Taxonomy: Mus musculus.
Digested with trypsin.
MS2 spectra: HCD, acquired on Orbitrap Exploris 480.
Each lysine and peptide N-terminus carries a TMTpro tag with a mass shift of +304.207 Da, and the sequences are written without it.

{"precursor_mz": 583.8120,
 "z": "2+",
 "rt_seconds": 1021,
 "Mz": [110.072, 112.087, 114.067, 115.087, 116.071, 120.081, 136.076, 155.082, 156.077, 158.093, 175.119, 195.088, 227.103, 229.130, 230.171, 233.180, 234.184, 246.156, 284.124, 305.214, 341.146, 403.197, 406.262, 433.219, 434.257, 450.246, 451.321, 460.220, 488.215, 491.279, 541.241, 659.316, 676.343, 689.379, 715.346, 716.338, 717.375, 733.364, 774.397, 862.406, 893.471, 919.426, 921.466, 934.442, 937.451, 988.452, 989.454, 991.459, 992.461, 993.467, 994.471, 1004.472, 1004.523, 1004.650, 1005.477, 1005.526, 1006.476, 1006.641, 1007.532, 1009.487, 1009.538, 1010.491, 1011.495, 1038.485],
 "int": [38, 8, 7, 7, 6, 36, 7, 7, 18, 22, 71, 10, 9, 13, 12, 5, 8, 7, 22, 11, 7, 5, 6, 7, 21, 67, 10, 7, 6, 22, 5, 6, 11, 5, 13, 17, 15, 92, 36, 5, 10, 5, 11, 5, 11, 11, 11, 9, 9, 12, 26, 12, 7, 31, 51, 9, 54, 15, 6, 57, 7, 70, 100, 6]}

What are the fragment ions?
175.119: y1; 246.156: y2; 450.246: y4; 676.343: y6; 733.364: y7; 434.257: b1; 491.279: b2; 717.375: b4; 774.397: b5; 921.466: b6; 158.093: y1-NH3; 229.130: y2-NH3; 433.219: y4-NH3; 659.316: y6-NH3; 716.338: y7-NH3; 406.262: a1; 689.379: a4; 893.471: a6; 284.124: int(GPE); 341.146: int(GPEG); 112.087: imm. R-NH3; 120.081: imm. F; 305.214: whole tag

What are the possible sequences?
EGPEGFAR
Conf.: 99%
Could also be: -